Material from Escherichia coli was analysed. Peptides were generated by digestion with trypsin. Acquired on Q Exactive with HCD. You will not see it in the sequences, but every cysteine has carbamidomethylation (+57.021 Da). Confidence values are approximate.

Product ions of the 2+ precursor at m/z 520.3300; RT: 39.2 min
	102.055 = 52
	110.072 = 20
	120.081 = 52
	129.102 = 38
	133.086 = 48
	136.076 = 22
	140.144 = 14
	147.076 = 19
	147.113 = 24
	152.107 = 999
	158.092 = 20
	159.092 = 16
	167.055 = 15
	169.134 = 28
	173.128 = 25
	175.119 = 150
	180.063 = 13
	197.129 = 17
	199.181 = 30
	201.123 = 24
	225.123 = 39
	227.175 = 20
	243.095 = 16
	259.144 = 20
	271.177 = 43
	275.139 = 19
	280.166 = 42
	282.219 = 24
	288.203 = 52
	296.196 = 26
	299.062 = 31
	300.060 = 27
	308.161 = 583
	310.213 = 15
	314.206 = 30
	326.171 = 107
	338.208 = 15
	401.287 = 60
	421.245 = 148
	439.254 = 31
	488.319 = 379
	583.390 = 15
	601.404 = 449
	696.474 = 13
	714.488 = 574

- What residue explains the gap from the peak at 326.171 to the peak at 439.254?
  The interval measures 113.083 and matches leucine or isoleucine (L/I), residue mass 113.084.

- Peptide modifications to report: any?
  Yes (crotonylation on K2).

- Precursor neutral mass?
  1038.645 Da, from (m/z − 1.00728) × 2.

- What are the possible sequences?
  EK[Crotonyl]LLSLLR
Conf.: very high, 99%

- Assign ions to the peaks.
  b2-H2O = 308.16; y6 = 714.49; y5 = 601.40; y4 = 488.32; y1 = 175.12; b3-H2O = 421.25; b2 = 326.17; y3 = 401.29; y2 = 288.20; a1 = 102.06; y2-NH3 = 271.18; b3 = 439.25; internal LL-CO = 199.18; internal LLS = 314.21; internal LLS-H2O = 296.20; internal LS-CO = 173.13; internal K[Crotonyl]L-CO = 282.22; internal LS = 201.12; y1-NH3 = 158.09; internal LL = 227.18; internal K[Crotonyl]L = 310.21; y5-H2O = 583.39; y6-H2O = 696.47

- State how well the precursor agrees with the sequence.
  Theoretical m/z 520.3291; mass error +1.6 ppm.

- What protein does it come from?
  2-dehydro-3-deoxygluconokinase (kdgK, P37647), residues 147 to 154.

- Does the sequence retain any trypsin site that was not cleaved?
  Missed sites: 0.